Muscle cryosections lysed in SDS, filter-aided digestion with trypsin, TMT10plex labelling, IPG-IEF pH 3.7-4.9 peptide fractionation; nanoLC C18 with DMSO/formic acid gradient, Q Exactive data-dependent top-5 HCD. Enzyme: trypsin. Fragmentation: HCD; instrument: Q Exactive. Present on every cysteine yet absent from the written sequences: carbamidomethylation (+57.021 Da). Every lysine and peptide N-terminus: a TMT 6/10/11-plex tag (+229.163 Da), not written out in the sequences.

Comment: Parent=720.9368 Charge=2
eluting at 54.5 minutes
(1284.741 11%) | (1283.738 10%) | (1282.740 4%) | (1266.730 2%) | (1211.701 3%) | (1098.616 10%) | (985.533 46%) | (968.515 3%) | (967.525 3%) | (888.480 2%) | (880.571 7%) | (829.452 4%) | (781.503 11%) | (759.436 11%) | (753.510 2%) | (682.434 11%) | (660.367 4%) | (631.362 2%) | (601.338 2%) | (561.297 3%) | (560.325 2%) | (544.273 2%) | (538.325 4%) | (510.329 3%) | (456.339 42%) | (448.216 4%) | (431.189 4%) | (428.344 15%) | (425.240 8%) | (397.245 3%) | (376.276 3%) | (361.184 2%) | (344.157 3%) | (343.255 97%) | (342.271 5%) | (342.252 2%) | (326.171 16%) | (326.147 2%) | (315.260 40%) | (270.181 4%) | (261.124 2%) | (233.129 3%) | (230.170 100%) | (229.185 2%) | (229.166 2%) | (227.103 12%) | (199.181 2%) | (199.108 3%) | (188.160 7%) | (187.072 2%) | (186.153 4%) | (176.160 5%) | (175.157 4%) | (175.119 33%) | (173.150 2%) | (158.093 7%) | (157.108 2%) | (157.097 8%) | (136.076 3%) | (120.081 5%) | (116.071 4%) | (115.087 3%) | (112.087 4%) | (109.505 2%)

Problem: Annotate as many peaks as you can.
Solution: 112.087 immonium R-NH3 | 157.108 y(1)-H2O | 158.093 y(1)-NH3 | 175.119 y(1) | 187.072 internal GE | 199.108 internal PE-CO | 227.103 internal PE | 230.170 tag ion | 315.260 a(1) | 326.171 internal PEV | 343.255 b(1) | 344.157 y(3)-NH3 | 361.184 y(3) | 425.240 internal PEVV | 428.344 a(2) | 431.189 y(4)-NH3 | 448.216 y(4) | 456.339 b(2) | 538.325 internal PEVVL | 544.273 y(5)-NH3 | 561.297 y(5) | 660.367 y(6) | 682.434 b(4) | 753.510 a(5) | 759.436 y(7) | 781.503 b(5) | 880.571 b(6) | 888.480 y(8) | 967.525 y(9)-H2O | 985.533 y(9) | 1098.616 y(10)

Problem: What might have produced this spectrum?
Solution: LIPEVVLSGER 0.99

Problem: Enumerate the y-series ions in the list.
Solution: y1, y3, y4, y5, y6, y7, y8, y9 and y10.

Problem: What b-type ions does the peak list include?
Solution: b1, b2, b4, b5 and b6.

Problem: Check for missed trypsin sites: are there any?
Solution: No.

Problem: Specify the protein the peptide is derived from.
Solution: Integrin alpha-7 (Itga7, Q61738), residues 349 to 359.